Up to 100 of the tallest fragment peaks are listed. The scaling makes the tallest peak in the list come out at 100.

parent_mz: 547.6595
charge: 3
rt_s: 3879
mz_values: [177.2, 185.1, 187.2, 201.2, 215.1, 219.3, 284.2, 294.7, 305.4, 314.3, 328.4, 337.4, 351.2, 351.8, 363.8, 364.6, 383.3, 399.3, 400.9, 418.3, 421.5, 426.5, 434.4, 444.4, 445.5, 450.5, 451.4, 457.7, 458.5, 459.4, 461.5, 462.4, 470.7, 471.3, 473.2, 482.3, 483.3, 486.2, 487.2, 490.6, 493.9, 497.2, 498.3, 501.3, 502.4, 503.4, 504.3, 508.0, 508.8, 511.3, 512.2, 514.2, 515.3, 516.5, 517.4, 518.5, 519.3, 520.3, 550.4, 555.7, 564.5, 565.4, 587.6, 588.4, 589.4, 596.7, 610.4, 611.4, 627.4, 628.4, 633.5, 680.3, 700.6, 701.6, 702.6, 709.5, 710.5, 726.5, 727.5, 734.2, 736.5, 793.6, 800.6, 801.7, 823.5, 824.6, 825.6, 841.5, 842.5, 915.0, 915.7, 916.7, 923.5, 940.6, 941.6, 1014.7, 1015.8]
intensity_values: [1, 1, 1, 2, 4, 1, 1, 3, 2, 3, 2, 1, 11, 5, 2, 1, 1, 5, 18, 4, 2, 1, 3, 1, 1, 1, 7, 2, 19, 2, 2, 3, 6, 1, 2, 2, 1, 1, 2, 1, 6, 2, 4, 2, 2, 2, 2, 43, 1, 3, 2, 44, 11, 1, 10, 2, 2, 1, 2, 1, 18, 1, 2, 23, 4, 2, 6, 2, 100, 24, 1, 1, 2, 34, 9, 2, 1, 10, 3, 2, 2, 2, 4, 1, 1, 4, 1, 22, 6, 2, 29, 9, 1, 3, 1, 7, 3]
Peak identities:
  314.3 y5++
  351.2 b4++
  363.8 y6++
  399.3 y3-H2O+
  400.9 b5++
  418.3 b1+
  421.5 y7++
  458.5 b6++
  497.2 y4-NH3+
  508.0 b7++
  514.2 y4+
  515.3 y4+ isotope
  517.4 b2+
  518.5 b2+ isotope
  564.5 b8++
  588.4 b3+
  589.4 b3+ isotope
  610.4 y5-NH3+
  611.4 y5-NH3+ isotope
  627.4 y5+
  628.4 y5+ isotope
  701.6 b4+
  702.6 b4+ isotope
  726.5 y6+
  727.5 y6+ isotope
  800.6 b5+
  801.7 b5+ isotope
  841.5 y7+
  842.5 y7+ isotope
  915.7 b6+
  916.7 b6+ isotope
  940.6 y8+
  941.6 y8+ isotope
  1014.7 b7+
  1015.8 b7+ isotope
Possible sequences: {"[+304.2054]-LVAIVDVID[-18.0106]QNR": "moderate"}
Observed mass: 1639.957 Da

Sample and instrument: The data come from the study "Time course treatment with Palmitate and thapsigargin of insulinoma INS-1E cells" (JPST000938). The sample originates from Rattus rattus. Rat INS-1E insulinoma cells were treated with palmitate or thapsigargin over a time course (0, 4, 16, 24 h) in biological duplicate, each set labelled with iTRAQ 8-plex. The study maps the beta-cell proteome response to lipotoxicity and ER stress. Sample conditions: material: INS-1E insulinoma cells; strain: INS-1E. Peptides were produced with trypsin as the protease. MS instrument: LTQ Orbitrap Velos | fragmentation: CID. The fragment scans are low resolution (about ±0.5 m/z).